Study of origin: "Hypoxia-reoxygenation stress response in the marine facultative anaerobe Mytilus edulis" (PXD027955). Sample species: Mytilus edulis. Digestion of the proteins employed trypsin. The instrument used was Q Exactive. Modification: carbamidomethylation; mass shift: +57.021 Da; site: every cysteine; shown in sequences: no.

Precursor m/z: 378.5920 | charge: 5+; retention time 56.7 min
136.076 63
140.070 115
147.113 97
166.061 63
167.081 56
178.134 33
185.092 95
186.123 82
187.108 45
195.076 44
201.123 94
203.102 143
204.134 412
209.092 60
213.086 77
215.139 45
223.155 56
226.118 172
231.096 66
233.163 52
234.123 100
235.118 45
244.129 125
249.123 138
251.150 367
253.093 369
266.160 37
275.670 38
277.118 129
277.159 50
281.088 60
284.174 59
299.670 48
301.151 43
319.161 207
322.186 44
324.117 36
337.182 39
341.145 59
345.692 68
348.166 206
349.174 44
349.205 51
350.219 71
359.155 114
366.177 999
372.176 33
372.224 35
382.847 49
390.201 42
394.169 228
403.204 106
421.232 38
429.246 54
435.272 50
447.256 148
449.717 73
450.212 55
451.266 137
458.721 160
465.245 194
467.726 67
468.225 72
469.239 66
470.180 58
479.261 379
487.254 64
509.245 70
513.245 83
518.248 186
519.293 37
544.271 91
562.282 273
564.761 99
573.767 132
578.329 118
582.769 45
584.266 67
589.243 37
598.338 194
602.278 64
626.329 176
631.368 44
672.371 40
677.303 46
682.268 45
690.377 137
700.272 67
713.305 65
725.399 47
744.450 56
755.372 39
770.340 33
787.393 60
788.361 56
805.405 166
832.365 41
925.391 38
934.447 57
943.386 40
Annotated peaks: int(LHD) at 366.177, y2+ at 204.134, int(LHDL) at 479.261, y5+ at 562.282, y3+ at 319.161, b4+ at 465.245, y9++ at 518.248, y7+ at 805.405, y8-H2O++ at 458.721, y4+ at 447.256, y6+ at 690.377, y10-H2O++ at 573.767, b5+ at 578.329, int(DKD) at 359.155, y7++ at 403.204, y1+ at 147.113, y5-H2O+ at 544.271, int(HDLF) at 513.245, y2-H2O+ at 186.123, y8++ 13C at 468.225, b3+ at 350.219, y9-H2O++ at 509.245, y6++ at 345.692, y8++ at 467.726, b8-H2O++ at 469.239, int(DKDK) at 487.254, y7-H2O+ at 787.393, y8+ at 934.447, y4-H2O+ at 429.246, b6+ at 725.399, y10++ at 582.769, y2-NH3+ at 187.108, y3-H2O+ at 301.151, int(LFE) at 390.201, y6-H2O+ at 672.371, y6-NH3++ at 337.182, int(KDK) at 372.224
Best match: VLHDLFETEDKDKDGK
Est. probability: 99%
Monoisotopic mass: 1887.9214 Da; Bond coverage: 13 of 15; Source protein: peptidylprolyl isomerase (MEDL_39664, A0A8S3T477); Species: Mytilus edulis; Neutral mass: 1887.924 Da